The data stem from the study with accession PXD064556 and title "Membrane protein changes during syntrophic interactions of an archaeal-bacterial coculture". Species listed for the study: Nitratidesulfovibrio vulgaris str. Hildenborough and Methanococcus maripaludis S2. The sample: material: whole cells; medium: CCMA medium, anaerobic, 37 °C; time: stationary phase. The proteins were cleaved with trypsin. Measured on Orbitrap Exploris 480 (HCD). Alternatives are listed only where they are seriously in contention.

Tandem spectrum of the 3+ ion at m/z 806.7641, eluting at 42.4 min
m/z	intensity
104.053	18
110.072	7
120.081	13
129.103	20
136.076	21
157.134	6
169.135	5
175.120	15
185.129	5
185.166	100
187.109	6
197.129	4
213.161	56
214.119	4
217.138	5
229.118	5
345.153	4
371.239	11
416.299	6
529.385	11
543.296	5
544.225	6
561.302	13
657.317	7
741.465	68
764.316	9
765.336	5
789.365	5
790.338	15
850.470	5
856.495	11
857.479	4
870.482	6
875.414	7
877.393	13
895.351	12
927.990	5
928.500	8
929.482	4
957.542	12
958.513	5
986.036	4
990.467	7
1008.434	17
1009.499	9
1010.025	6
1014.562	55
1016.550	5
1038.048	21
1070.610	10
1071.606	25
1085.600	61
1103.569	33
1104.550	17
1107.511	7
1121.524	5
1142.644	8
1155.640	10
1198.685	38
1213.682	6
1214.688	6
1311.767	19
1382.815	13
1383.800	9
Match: VIMGYDDELALLAGTDPDILKR
Probability correct: 0.99
Modifications: none | Calculated monoisotopic mass: 2417.2512 Da | Precursor mass error: +8.0 ppm | Cleavages seen: 15 of 21 | Source protein: Phosphoenolpyruvate synthase (DVU_1833, Q72B07) | Position in protein: 746-767 | Protein's organism: Nitratidesulfovibrio vulgaris | Residues the ladder does not order: V1-I2, G4-Y5, D7-L9, P17-D18, L20-K21
Peak labels:
Imm-M: 104.05
Imm-Y: 136.08
internal LA-CO: 157.13
y1: 175.12
internal LA: 185.13
a2: 185.17
b2: 213.16
internal DI: 229.12
y6(2+): 371.24
y3: 416.30
y4: 529.39
y6: 741.47
y7: 856.50
y16(2+): 870.48
y17(2+): 927.99
y8: 957.54
y9: 1014.56
y19(2+): 1038.05
y10: 1085.60
y20(2+): 1103.57
b10: 1107.51
y11: 1198.69
y12: 1311.77
y13: 1382.82